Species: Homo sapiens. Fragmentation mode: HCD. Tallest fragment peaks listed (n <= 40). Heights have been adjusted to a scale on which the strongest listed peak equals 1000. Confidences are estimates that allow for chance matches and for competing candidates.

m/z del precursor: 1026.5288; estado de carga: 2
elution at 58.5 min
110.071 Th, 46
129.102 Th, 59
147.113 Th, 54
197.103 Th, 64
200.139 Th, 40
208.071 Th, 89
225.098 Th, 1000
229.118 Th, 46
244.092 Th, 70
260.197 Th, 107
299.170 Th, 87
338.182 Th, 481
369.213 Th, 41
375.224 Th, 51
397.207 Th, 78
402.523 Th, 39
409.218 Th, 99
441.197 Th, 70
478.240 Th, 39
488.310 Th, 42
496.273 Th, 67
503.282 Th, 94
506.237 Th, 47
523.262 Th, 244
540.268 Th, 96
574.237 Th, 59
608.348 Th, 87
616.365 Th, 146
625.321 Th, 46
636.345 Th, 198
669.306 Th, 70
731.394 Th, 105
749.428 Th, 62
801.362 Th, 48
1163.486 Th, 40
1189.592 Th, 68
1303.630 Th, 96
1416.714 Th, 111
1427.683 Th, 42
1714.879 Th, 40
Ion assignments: 147.113 (y1 +K) | 260.197 (y2 +L) | 375.224 (y3 +D) | 503.282 (y4 +Q) | 616.365 (y5 +I) | 731.394 (y6 +D) | 1189.592 (y10) | 1303.630 (y11 +N) | 1416.714 (y12 +L) | 1714.879 (y15 +ANI) | 225.098 (b2 +SH) | 338.182 (b3 +I) | 409.218 (b4 +A) | 523.262 (b5 +N) | 636.345 (b6 +I) | 749.428 (b7 +L) | 129.102 (y1-H2O) | 506.237 (b5-NH3) | 197.103 (a2) | 608.348 (a6) | 229.118 (internal-LD) | 244.092 (internal-QD) | 299.170 (internal-IAN) | 110.071 (immonium H)
Possible sequences:
1) SHIANILNSEELDIQDLK | 99%
Mods: none | Error: -5.1 ppm | Intensity explained: 79% | Stretches of unproven order: S1-H2, S9-L12